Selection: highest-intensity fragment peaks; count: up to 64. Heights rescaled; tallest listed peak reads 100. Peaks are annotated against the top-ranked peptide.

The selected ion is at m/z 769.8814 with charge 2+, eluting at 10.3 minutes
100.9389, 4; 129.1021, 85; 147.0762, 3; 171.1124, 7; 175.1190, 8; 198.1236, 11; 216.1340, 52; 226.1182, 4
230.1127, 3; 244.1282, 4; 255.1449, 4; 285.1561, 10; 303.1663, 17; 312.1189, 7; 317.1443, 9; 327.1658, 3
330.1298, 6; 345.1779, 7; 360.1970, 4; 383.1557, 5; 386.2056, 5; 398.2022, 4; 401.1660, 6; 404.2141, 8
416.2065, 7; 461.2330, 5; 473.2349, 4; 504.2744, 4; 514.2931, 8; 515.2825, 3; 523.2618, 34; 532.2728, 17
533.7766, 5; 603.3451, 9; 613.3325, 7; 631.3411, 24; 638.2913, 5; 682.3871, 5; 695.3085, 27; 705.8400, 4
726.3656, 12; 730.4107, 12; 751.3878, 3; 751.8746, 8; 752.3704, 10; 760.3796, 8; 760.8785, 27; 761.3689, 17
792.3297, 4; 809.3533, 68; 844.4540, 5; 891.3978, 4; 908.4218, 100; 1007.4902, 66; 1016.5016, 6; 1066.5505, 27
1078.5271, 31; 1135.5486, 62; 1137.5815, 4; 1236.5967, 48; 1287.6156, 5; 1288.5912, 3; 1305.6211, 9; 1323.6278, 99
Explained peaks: 175.1190 y1 +R | 360.1970 y3 +NA | 523.2618 y4 +Y | 638.2913 y5 +D | 695.3085 y6 +G | 809.3533 y7 +N | 908.4218 y8 +V | 1007.4902 y9 +V | 1078.5271 y10 +A | 1135.5486 y11 +G | 1236.5967 y12 +T | 1323.6278 y13 +S | 726.3656 y14++ +K | 216.1340 b2 +SK | 303.1663 b3 +S | 404.2141 b4 +T | 461.2330 b5 +G | 532.2728 b6 +A | 631.3411 b7 +V | 730.4107 b8 +V | 844.4540 b9 +N | 1016.5016 b11 +GD | 792.3297 y7-NH3 | 891.3978 y8-NH3 | 1305.6211 y13-H2O | 198.1236 b2-H2O | 285.1561 b3-H2O | 386.2056 b4-H2O | 613.3325 b7-H2O | 504.2744 a6 | 603.3451 a7 | 760.8785 prec-H2O++ | 761.3689 prec-NH3++ | 171.1124 int. AV | 230.1127 int. TGA | 317.1443 int. STGA
Putative peptide: SKSTGAVVNGDYNAR
How sure: confident
Chemical formula: C63H103N21O24
Matched intensity: 77%
Bond coverage: 13 of 14
Protein: ErfK/YbiS/YcfS/YnhG family protein (Amuc_2111, B2UPP2)
Protein's organism: Akkermansia muciniphila
Precursor neutral mass: 1537.748 Da
Residues whose order the peaks leave open: N13-A14

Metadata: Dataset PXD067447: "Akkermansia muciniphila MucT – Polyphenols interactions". The origin of the sample is Akkermansia muciniphila ATCC BAA-835. Recorded for this sample: strain: MucT (ATCC BAA-835); material: cells; medium: basal medium; treatment: vehicle control; time: 21 h. Protein digestion was performed with trypsin. The mass spectrometer used was Orbitrap Exploris 480, with HCD as the fragmentation method.